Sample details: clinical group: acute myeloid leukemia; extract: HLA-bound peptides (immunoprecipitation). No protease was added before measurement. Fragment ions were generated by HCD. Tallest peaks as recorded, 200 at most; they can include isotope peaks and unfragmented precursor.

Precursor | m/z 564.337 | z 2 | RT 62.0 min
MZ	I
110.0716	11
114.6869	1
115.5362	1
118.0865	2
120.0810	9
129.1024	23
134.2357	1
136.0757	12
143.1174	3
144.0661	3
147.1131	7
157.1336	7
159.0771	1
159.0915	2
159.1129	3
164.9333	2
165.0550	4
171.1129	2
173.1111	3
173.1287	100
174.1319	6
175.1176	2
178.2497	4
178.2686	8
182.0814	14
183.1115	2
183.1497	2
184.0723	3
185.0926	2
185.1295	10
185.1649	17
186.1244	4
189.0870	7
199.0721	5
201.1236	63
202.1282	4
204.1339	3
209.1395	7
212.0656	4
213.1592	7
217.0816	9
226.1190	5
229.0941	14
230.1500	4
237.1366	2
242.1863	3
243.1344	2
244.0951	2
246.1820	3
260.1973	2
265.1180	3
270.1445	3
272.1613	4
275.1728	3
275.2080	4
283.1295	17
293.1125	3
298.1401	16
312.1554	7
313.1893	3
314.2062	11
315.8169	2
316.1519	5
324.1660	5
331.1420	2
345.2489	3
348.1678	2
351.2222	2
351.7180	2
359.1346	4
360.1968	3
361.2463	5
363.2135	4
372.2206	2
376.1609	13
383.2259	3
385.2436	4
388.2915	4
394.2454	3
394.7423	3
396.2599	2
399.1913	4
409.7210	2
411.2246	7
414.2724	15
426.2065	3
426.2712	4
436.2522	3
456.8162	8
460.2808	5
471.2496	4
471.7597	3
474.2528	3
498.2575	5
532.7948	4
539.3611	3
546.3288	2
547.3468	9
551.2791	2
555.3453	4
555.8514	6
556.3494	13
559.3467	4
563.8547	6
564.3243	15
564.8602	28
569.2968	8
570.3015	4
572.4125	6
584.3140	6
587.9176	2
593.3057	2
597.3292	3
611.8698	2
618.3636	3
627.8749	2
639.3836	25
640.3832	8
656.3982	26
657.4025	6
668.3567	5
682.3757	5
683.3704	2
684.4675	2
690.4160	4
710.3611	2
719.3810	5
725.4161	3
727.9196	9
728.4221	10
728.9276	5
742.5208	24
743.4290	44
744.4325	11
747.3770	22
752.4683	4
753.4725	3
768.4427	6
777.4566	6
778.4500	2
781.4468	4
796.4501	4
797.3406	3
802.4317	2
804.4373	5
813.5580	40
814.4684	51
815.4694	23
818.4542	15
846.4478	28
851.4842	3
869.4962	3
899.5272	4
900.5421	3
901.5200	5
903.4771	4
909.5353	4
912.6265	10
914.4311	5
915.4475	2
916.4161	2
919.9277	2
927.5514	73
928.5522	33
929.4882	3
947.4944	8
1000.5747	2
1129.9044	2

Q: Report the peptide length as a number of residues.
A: It has 11 residues.

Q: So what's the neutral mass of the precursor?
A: First m/z − 1.00728, then × 2: 1126.659 Da.

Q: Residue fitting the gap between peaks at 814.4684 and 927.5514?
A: For a gap of 113.0830, the match is leucine or isoleucine (L/I), with residue mass 113.0841.

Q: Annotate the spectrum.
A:
- 147.1131: y1 +K
- 246.1820: y2 +V
- 345.2489: y3 +V
- 460.2808: y4 +D
- 559.3467: y5 +V
- 656.3982: y6 +P
- 743.4290: y7 +S
- 372.2206: y7++
- 814.4684: y8 +A
- 927.5514: y9 +I
- 201.1236: b2 +TV
- 314.2062: b3 +I
- 385.2436: b4 +A
- 129.1024: y1-H2O
- 725.4161: y7-H2O
- 363.2135: y7-H2O++
- 796.4501: y8-H2O
- 909.5353: y9-H2O
- 183.1115: b2-H2O
- 173.1287: a2
- 157.1336: internal-IA-CO
- 159.0771: internal-AS
- 185.0926: internal-SP
- 185.1295: internal-IA
- 185.1649: internal-VI-CO
- 213.1592: internal-VI
- 272.1613: internal-IAS
- 312.1554: internal-PVD
- 411.2246: internal-PVDV
- 174.1319: a2 M+1
- 202.1282: b2 M+1
- 657.4025: y6 M+1
- 744.4325: y7 M+1
- 815.4694: y8 M+1
- 928.5522: y9 M+1

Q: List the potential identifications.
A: TVIASPVDVVK
Estimated confidence: very strong
Not ruled out: none in contention
Probable second peptide in the scan: KVCNPIITKL, 2+, precursor 564.84. Ions: y2 260.1973, y3 361.2463, y6 684.4675, b7 768.4427, b8 869.4962, y8 901.5200